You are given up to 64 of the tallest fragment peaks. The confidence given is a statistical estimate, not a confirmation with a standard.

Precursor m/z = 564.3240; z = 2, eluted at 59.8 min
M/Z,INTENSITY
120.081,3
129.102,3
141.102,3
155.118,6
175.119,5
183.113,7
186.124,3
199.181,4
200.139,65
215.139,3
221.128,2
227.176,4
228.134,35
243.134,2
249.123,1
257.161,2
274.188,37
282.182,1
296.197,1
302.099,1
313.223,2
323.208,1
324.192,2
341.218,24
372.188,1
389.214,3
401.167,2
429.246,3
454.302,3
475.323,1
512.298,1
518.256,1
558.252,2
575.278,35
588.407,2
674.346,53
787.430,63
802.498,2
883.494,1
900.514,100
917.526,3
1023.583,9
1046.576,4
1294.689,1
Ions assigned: 175.119 y1 +R, 274.188 y2 +V, 389.214 y3 +D, 518.256 y4 +E, 575.278 y5 +G, 674.346 y6 +V, 787.430 y7 +L, 900.514 y8 +L, 228.134 b2 +NI, 341.218 b3 +L, 454.302 b4 +L, 257.161 y2-NH3, 372.188 y3-NH3, 558.252 y5-NH3, 883.494 y8-NH3, 323.208 b3-H2O, 324.192 b3-NH3, 200.139 a2, 313.223 a3, 199.181 internal IL-CO, 227.176 internal IL, 302.099 internal GED, 401.167 internal VGED
Top candidate: NILLVGEDVR [99%]
Modified residues: none
Formula: C49H86N14O16
Theoretical neutral mass: 1126.6346 Da
Error: -1.0 ppm
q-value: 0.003

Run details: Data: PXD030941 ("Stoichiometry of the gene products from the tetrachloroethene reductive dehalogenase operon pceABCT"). The digesting enzyme was trypsin. Note that the instrument was Orbitrap Exploris 480.